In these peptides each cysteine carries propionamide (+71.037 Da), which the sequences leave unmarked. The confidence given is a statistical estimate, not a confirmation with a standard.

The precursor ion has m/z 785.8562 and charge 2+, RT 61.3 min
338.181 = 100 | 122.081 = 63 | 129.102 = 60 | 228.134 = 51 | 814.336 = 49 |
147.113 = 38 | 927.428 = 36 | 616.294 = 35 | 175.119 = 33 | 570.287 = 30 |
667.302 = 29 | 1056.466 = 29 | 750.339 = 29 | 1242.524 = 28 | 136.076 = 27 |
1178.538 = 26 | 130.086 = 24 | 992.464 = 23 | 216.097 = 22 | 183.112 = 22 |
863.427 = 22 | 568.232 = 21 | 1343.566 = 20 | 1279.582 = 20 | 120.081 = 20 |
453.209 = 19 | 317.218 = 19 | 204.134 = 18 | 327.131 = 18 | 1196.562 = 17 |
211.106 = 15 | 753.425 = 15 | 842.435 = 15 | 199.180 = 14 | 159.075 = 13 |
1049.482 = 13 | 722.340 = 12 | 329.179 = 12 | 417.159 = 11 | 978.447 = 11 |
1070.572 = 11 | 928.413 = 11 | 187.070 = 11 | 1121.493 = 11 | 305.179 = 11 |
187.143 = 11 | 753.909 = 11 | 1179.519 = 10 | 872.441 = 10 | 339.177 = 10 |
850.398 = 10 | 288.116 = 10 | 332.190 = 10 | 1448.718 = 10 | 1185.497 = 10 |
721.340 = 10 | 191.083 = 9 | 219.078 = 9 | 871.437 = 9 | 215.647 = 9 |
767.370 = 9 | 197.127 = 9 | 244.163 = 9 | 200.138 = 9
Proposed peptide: LNTGEEIM(+15.99)VDDYR
Estimated confidence: very strong, 99%
Runners-up: n/a
Elemental formula: C65H103N17O26S; Monoisotopic mass: 1569.6981 Da; Mass error: -0.2 ppm; Matched intensity: 46%; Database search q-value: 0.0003; Precursor neutral mass: 1569.698 Da
Ion assignments:
  136.076 immonium Y
  175.119 y1
  200.138 a2
  211.106 b2-NH3
  228.134 b2
  288.116 internal TGE
  329.179 b3
  338.181 y2
  417.159 internal TGEE
  453.209 y3
  568.232 y4
  667.302 y5
  750.339 y6-CH4SO
  814.336 y6
  863.427 y7-CH4SO
  927.428 y7
  992.464 y8-CH4SO
  1056.466 y8
  1185.497 y9
  1242.524 y10
  1279.582 y11-CH4SO
  1343.566 y11

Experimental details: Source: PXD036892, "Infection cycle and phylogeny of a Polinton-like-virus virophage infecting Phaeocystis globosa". Recorded for this sample: method: Q Exactive HF. The proteins were cleaved with trypsin. Fragmentation: HCD.